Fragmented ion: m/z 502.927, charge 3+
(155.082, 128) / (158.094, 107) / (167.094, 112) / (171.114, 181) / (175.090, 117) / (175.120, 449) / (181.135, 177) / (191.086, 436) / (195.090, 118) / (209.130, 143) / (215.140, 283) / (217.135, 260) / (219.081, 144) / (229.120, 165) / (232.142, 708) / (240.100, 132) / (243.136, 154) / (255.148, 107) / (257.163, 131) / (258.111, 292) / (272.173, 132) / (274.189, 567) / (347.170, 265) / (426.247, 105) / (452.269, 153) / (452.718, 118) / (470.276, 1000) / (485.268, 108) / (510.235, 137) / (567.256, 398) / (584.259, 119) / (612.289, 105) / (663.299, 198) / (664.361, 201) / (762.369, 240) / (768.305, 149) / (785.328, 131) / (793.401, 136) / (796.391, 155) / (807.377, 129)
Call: [+42.0106]-KLDSDLEGHPTPR
Confidence: probable
Modified residues: acetylation on the N-terminus; Elemental formula: C64H103N19O23; Calculated mass: 1505.7474 Da; Share of listed intensity explained: 30%; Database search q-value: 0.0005
Annotation: 158.094 y1-NH3+ | 171.114 b1+ | 175.120 y1+ | 255.148 y2-NH3+ | 272.173 y2+ | 452.269 y4-H2O+ | 470.276 y4+ | 584.259 b5-NH3+ | 612.289 y11++ | 664.361 y6+ | 793.401 y7+

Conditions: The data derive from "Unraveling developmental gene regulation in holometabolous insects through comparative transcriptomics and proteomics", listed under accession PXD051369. The sample was sourced from Bombyx mori. Sample details: material: whole animal; time: egg, freshly laid (white); stage: egg. Proteolysis: trypsin. MS instrument: Orbitrap Exploris 480 | fragmentation: HCD.